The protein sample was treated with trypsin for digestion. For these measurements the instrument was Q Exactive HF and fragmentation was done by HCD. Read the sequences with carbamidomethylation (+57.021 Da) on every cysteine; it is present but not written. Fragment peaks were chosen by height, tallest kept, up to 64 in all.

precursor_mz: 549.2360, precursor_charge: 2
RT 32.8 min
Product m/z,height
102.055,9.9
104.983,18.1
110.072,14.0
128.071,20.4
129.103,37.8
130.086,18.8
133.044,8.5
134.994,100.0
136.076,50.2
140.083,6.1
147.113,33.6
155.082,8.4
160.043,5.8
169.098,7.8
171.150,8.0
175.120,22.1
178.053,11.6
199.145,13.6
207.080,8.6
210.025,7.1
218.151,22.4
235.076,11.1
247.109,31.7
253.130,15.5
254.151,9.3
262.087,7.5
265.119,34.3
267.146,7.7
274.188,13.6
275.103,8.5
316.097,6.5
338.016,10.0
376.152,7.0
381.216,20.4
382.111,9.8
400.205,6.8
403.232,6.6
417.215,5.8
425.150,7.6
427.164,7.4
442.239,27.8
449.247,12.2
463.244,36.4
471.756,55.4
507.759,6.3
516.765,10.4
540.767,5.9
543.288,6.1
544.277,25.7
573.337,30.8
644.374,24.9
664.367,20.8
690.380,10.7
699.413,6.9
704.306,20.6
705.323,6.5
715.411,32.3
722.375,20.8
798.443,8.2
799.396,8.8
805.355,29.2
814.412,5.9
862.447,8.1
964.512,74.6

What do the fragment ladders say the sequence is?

For precursor m/z 549.2360 and charge 2+: neutral mass 1096.457 Da.

y ions: C-terminus first, starting mass water plus a proton (19.018):
y1 147.113: +128.095 = K
y2 218.151: +71.038 = A
y3 381.216: +163.065 = Y
y4 544.277: +163.061 = Y
y5 704.306: +160.029 = C(+57.02)
y6 805.355: +101.049 = T
Between the last y ion and the whole peptide (MH+): 292.11 = a mass that would fit E + Y

What the steps support is <gap 292.11>TCYYAK; they leave the rest open.

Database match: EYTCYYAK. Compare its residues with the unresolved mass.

The gap of 292.11 is EY, calculated 292.106.
The peptide's calculated mass is 1096.454 Da.

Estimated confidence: 0.99
Marked peaks: 147.113 (y1), 218.151 (y2), 381.216 (y3), 544.277 (y4), 704.306 (y5), 805.355 (y6), 129.103 (y1-H2O), 130.086 (y1-NH3), 275.103 (b2-H2O), 376.152 (b3-H2O), 102.055 (a1), 265.119 (a2), 425.150 (int YTC), 133.044 (Imm-C(cam)), 136.076 (Imm-Y)